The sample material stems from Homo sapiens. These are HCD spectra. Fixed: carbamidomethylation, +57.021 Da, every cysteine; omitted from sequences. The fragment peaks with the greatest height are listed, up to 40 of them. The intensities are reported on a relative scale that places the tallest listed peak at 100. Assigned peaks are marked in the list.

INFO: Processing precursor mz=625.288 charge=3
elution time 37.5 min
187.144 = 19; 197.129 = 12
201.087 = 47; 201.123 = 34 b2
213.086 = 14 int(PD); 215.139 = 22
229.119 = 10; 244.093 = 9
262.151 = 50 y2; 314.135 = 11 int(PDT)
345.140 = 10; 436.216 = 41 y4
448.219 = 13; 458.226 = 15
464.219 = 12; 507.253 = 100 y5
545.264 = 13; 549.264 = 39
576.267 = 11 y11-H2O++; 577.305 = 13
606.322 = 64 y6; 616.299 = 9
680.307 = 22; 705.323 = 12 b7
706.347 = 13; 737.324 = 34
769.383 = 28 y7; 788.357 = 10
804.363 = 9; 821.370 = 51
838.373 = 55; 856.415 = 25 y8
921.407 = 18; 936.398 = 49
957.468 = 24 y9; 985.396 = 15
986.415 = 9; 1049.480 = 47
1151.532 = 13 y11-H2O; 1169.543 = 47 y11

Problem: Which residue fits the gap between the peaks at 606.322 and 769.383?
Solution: Difference 163.061, in line with tyrosine (Y) (residue mass 163.063).

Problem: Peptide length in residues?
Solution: Number of residues: 18.

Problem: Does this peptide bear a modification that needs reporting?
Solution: No modifications to list.

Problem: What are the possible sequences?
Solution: SLMSSAQPDTSYVASSSR, 90%